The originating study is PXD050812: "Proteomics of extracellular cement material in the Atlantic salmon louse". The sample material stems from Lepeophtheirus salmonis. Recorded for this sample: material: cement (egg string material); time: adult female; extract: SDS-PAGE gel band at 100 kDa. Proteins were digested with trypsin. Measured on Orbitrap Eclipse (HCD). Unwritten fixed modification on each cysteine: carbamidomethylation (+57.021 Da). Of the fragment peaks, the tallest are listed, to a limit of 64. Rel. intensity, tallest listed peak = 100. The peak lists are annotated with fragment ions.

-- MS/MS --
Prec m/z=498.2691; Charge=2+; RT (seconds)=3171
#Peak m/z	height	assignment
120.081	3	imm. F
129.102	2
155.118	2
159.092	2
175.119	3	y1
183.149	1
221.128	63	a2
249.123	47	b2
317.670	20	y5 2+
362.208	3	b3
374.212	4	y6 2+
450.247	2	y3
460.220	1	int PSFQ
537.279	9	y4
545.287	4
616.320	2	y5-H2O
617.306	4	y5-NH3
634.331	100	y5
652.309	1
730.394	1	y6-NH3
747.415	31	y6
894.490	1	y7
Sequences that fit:
1. TFLPSFQR | almost certain
Monoisotopic mass: 994.5236 Da
Precursor mass error: +0.0 ppm
Matched intensity: 96%
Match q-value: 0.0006
Precursor neutral mass: 994.524 Da